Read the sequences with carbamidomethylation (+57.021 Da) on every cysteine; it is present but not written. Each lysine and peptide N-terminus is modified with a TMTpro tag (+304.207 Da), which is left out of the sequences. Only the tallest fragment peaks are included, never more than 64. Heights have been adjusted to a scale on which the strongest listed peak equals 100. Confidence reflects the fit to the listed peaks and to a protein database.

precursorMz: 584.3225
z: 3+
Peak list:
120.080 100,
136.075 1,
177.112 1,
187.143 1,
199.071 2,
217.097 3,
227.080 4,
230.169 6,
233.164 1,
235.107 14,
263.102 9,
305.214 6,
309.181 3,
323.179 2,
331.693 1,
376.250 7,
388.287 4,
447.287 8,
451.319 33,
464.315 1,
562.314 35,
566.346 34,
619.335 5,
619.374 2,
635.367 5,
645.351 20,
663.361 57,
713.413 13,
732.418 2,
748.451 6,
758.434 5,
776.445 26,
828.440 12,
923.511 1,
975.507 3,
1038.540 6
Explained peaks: y1 at 451.319; y2 at 566.346; y3 at 713.413; y4 at 828.440; y5 at 975.507; b1 at 376.250; b2 at 447.287; b3 at 562.314; b4 at 663.361; b5 at 776.445; b6 at 923.511; b7 at 1038.540; b4-H2O at 645.351; b5-H2O at 758.434; a4 at 635.367; a5 at 748.451; int. FD-CO at 235.107; int. FD at 263.102; F immonium at 120.080; tag ion at 305.214
Candidates: {"AADTLFDFDK": "99%"}
Modifications: only the fixed ones
Calculated mass: 1749.9434 Da
Precursor error: +1.3 ppm
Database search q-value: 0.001
Cleavage: one end was not made by the enzyme

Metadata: Digested with trypsin. The measurements were made on Orbitrap Exploris 480. Fragments with a clear isotope pattern were recalculated as singly charged ions.